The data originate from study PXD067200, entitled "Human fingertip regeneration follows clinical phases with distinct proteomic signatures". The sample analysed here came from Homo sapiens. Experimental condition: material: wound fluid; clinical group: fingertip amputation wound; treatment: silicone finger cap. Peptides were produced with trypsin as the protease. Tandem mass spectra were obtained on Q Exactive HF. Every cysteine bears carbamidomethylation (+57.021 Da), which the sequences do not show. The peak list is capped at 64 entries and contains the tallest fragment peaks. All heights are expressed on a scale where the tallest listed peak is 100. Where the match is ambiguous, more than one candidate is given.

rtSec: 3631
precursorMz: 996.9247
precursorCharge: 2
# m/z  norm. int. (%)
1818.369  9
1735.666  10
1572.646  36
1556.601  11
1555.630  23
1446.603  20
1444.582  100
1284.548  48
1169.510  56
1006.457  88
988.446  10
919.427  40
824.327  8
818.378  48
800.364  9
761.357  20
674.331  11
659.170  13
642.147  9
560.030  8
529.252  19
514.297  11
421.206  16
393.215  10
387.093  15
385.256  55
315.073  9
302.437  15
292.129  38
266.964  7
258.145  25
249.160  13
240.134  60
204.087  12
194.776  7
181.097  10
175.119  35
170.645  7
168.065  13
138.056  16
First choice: GSLYQCDYSTGSCEPIR (prob. 0.99)
PTMs: only the fixed ones
Calculated mass: 1991.8353 Da
Error: -0.2 ppm
Species: Homo sapiens
Stretches of unproven order: G1-L3, P15-I16
Annotation:
ion	m/z
y1+	175.119
y3+	385.256
y4+	514.297
y5+	674.331
y6+	761.357
y7+	818.378
y8+	919.427
y9+	1006.457
y10+	1169.510
y11+	1284.548
y12+	1444.582
y13+	1572.646
b3+	258.145
b4+	421.206
b7+	824.327
y7-H2O+	800.364
y9-H2O+	988.446
y13-NH3+	1555.630
b3-H2O+	240.134
a4+	393.215
internal YQ	292.129